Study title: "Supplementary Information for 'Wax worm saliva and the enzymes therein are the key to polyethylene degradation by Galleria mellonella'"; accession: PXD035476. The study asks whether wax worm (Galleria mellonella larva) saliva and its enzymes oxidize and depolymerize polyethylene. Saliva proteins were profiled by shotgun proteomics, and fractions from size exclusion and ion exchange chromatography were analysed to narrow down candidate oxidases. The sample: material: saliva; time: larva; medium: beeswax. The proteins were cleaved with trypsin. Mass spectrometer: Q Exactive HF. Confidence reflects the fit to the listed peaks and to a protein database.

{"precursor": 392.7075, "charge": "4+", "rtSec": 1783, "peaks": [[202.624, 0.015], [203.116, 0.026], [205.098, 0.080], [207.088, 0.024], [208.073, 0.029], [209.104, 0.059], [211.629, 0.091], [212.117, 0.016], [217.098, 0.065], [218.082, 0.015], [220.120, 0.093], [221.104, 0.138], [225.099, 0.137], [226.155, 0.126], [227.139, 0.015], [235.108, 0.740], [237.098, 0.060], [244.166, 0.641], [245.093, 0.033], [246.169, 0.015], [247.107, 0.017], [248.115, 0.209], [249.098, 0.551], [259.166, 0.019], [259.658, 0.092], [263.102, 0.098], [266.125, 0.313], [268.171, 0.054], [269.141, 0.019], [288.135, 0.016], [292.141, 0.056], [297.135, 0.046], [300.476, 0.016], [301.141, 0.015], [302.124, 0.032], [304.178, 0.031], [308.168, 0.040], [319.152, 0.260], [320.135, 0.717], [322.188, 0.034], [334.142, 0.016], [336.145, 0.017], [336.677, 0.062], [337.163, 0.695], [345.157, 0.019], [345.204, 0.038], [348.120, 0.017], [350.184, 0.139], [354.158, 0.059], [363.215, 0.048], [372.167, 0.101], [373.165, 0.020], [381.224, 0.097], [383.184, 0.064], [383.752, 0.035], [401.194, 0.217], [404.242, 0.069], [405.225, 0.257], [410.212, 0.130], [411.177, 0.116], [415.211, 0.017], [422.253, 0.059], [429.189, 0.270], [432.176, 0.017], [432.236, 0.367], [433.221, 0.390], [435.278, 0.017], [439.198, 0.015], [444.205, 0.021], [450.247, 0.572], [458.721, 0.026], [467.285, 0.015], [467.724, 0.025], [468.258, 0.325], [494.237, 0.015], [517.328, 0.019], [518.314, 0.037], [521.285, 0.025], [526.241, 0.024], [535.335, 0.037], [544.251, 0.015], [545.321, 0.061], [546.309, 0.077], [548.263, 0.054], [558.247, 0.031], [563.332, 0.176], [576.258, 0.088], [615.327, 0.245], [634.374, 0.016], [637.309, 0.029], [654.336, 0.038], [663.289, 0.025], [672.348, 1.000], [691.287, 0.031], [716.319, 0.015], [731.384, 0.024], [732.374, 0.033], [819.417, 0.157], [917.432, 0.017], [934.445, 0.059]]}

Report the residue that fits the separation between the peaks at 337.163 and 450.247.
With a residue mass of 113.084, leucine or isoleucine (L/I) matches the gap of 113.084.

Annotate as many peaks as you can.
{"205.10": "int FG", "207.09": "int SH-H2O", "209.10": "int HA", "217.10": "int FS-H2O", "225.10": "int SH", "226.16": "y2-H2O", "227.14": "y2-NH3", "235.11": "int FS", "244.17": "y2", "248.12": "b2-H2O", "249.10": "b2-NH3", "263.10": "int DF", "266.13": "b2", "308.17": "y5²⁺", "319.15": "b3-H2O", "320.14": "b3-NH3", "322.19": "int HAL", "334.14": "int ADF", "336.68": "y6²⁺", "337.16": "b3", "354.16": "int FSH-H2O", "363.22": "y3-H2O", "372.17": "int FSH", "381.22": "y3", "410.21": "y7²⁺", "422.25": "a4", "429.19": "int GFSH", "432.24": "b4-H2O", "433.22": "b4-NH3", "439.20": "int FGFS", "450.25": "b4", "458.72": "y8-H2O²⁺", "467.72": "y8²⁺", "468.26": "y4", "494.24": "y9-H2O²⁺", "535.34": "a5", "545.32": "b5-H2O", "546.31": "b5-NH3", "563.33": "b5", "615.33": "y5", "634.37": "b6", "654.34": "y6-H2O", "672.35": "y6", "731.38": "b7-H2O", "732.37": "b7-NH3", "819.42": "y7", "934.45": "y8"}

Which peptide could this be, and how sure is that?
QHALIADFGFSHPK, 99%